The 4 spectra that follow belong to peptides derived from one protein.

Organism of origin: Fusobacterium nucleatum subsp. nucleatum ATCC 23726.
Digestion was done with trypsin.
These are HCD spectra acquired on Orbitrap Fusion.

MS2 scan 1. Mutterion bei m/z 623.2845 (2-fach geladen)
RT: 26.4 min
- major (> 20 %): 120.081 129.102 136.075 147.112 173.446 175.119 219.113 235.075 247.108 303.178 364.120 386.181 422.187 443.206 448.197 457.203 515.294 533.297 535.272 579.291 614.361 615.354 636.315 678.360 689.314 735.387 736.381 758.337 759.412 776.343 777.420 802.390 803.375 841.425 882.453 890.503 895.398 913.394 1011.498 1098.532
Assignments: 120.081 = imm. F; 175.119 = y(1); 235.075 = b(2); 364.120 = b(3); 422.187 = y(3); 535.272 = y(4); 636.315 = y(5); 735.387 = y(6); 882.453 = y(7); 1011.498 = y(8); 1098.532 = y(9)
Putative IDs:
1. M[Oxidation]SEFVTLC[Carbamidomethyl]SR (confidence 99%)

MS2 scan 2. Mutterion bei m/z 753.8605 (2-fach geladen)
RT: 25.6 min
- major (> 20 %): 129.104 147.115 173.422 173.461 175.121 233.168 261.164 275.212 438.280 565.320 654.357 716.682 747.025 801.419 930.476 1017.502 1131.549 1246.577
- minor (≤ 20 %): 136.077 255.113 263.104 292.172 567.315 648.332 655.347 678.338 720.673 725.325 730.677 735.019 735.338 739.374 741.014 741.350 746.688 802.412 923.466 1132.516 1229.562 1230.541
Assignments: 129.104 = y(1)-H2O; 136.077 = imm. Y; 147.115 = y(1); 233.168 = a(2); 261.164 = b(2); 263.104 = int FD; 275.212 = y(2); 292.172 = int YK; 438.280 = y(3); 654.357 = y(5); 801.419 = y(6); 930.476 = y(7); 1017.502 = y(8); 1131.549 = y(9); 1229.562 = y(10)-NH3; 1246.577 = y(10)
Putative IDs:
1. LFDNSEFSEYKK (confidence 99%)

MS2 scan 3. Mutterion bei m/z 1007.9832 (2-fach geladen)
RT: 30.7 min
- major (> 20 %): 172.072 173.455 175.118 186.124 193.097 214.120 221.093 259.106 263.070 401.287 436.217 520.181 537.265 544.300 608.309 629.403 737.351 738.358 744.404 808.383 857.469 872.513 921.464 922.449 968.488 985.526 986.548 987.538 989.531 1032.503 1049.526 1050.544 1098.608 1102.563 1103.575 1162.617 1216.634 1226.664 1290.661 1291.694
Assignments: 193.097 = a(2); 221.093 = b(2); 436.217 = y(4); 537.265 = y(5); 608.309 = y(6); 737.351 = y(7); 808.383 = y(8); 857.469 = y(9)-CH4SO; 921.464 = y(9); 985.526 = y(10)-CH4SO; 1032.503 = y(10)-NH3; 1049.526 = y(10); 1098.608 = y(11)-CH4SO; 1162.617 = y(11); 1216.634 = y(12)-NH3; 1226.664 = y(13)-CH4SO; 1290.661 = y(13)
Putative IDs:
1. GYIDM[Oxidation]EGAIQIAEATM[Oxidation]AAK (confidence 90%)

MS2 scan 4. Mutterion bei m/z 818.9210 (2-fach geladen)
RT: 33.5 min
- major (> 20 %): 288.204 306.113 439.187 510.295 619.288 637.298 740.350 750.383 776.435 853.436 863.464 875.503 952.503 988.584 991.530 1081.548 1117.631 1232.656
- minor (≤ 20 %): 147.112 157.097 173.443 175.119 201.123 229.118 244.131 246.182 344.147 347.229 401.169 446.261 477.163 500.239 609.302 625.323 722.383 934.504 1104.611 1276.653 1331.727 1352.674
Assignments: 175.119 = y(1); 288.204 = y(2); 306.113 = b(3); 344.147 = int VDE; 776.435 = y(6); 875.503 = y(7); 988.584 = y(8); 1117.631 = y(9); 1232.656 = y(10); 1331.727 = y(11)
Putative IDs:
1. TGM[Oxidation]VDEIVPLYDLR (confidence 99%)
Likely interfering peptide: SPEVSHILAGINGVEVLDDYTVK (3+), giving 147.112 = y(1); 246.182 = y(2); 347.229 = y(3); 500.239 = b(5); 510.295 = y(4); 625.323 = y(5); 637.298 = b(6); 740.350 = y(6); 750.383 = b(7); 853.436 = y(7); 863.464 = b(8); 934.504 = b(9); 952.503 = y(8); 991.530 = b(10); 1081.548 = y(9); 1104.611 = b(11)

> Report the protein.
Glutaconyl-CoA decarboxylase subunit alpha (gcdA, D5RC23).

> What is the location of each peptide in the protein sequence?
GYIDMEGAIQIAEATMAAK (227-245), LFDNSEFSEYKK (328-339), MSEFVTLCSR (392-401), TGMVDEIVPLYDLR (533-546).

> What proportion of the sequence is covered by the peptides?
Coverage 9% (55/584 residues).